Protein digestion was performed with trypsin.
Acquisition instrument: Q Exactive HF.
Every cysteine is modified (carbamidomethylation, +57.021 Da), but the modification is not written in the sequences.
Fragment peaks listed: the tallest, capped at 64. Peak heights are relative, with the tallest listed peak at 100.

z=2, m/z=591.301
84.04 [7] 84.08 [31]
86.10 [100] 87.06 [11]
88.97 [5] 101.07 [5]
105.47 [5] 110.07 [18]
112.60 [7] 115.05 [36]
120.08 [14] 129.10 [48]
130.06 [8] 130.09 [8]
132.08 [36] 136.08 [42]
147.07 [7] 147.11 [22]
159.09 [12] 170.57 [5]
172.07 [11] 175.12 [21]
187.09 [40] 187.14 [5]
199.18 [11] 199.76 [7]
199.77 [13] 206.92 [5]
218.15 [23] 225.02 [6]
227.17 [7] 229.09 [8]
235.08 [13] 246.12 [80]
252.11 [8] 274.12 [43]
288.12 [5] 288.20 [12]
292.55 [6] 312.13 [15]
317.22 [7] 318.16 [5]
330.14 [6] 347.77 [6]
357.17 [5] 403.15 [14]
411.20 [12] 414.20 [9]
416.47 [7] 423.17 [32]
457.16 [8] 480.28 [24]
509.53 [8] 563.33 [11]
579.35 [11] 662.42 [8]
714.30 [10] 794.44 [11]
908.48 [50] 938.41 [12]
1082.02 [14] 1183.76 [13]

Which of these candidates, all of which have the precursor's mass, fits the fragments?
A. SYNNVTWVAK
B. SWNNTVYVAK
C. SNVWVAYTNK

B, that is, SWNNTVYVAK.

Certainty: 99%
Annotation: a(2) at 246.12, y(8) at 908.48, y(1)-18 at 129.10, b(2) at 274.12, imm Y at 136.08, imm K-17 at 84.08, y(4) at 480.28, y(2) at 218.15, y(1) at 147.11, internal NNT-18 at 312.13, imm W at 159.09, y(5) at 579.35, y(7) at 794.44, imm N at 87.06, y(1)-17 at 130.09, y(3) at 317.22, internal NNT at 330.14